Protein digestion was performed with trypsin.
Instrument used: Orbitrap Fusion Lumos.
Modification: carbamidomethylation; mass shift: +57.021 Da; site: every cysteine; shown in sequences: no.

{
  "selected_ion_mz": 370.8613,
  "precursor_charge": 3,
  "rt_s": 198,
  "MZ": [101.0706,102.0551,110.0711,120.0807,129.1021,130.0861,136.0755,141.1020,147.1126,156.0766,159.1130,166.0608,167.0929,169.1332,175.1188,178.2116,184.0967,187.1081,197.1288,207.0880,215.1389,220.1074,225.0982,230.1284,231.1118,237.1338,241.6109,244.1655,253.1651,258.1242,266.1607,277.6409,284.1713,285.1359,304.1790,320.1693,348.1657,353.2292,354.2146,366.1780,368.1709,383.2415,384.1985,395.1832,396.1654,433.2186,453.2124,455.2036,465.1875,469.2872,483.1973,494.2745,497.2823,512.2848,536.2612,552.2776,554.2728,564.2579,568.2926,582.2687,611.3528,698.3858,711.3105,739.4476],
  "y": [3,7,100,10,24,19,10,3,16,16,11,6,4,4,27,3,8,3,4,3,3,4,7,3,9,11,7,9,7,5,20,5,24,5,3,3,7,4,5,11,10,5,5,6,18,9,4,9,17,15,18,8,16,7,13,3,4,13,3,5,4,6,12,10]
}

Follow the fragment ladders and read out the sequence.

The precursor's neutral mass is 1109.562 Da, given m/z 370.8613 and charge 3+.

Here is the y series, read from the C-terminus and starting from water plus a proton (19.018):
y1 147.1126: +128.0948 = K
y2 284.1713: +137.0587 = H
y3 383.2415: +99.0702 = V
y4 512.2848: +129.0433 = E
y5 611.3528: +99.0680 = V
y6 698.3858: +87.0330 = S
What is left from the last y ion to MH+: 412.18 = a gap, left open

Putting the steps together: <gap 412.18>SVEVHK. This is not a full sequence.

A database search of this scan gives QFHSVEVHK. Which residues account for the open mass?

Gap 412.18 -> QFH (412.186)
The whole peptide comes to 1109.562 Da, against 1109.562 measured.

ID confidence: firm, 99%
Assignments: 147.1126 (y1) | 284.1713 (y2) | 383.2415 (y3) | 512.2848 (y4) | 611.3528 (y5) | 698.3858 (y6) | 129.1021 (y1-H2O) | 130.0861 (y1-NH3) | 266.1607 (y2-H2O) | 494.2745 (y4-H2O) | 258.1242 (b2-H2O) | 395.1832 (b3-H2O) | 396.1654 (b3-NH3) | 483.1973 (b4-NH3) | 241.6109 (b4-H2O++) | 582.2687 (b5-NH3) | 711.3105 (b6-NH3) | 101.0706 (a1) | 159.1130 (int(SV-CO)) | 187.1081 (int(SV)) | 207.0880 (int(HS-H2O)) | 225.0982 (int(HS)) | 237.1338 (int(VH)) | 285.1359 (int(FH)) | 348.1657 (int(EVH-H2O)) | 366.1780 (int(EVH)) | 453.2124 (int(HSVE)) | 102.0551 (imm(E)) | 110.0711 (imm(H)) | 120.0807 (imm(F))